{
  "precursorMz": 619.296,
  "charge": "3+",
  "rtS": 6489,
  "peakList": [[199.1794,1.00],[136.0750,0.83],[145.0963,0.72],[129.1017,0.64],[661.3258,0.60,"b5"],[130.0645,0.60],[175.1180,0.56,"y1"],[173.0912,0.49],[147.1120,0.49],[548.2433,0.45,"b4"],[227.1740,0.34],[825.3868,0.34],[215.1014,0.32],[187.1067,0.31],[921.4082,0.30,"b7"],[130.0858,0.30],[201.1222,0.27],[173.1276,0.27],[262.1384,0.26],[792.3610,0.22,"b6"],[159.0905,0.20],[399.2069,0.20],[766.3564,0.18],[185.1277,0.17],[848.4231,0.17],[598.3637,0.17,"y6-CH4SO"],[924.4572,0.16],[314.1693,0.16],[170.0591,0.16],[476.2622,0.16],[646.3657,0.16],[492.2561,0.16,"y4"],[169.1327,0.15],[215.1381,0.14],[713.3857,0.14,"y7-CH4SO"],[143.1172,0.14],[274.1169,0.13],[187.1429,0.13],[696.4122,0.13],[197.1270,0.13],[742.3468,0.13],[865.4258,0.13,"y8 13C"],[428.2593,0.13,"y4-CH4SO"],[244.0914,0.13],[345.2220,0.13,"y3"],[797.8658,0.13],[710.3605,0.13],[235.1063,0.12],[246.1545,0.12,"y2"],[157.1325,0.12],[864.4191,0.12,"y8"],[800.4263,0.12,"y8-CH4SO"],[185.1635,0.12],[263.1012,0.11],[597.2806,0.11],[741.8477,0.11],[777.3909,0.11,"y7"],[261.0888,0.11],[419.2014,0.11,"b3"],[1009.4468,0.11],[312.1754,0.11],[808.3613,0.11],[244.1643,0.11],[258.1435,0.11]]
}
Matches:
1) RFDEIMEASDGIM[+15.9949]VAR, 65%
2) RFDEIM[+15.9949]EASDGIMVAR, 35%
Neutral mass: 1854.866 Da

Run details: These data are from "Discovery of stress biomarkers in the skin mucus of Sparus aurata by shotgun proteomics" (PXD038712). The sample was taken from Sparus aurata. Sample details: material: skin mucus; treatment: hypoxia. The proteins underwent trypsin digestion. MS/MS acquired on Q Exactive.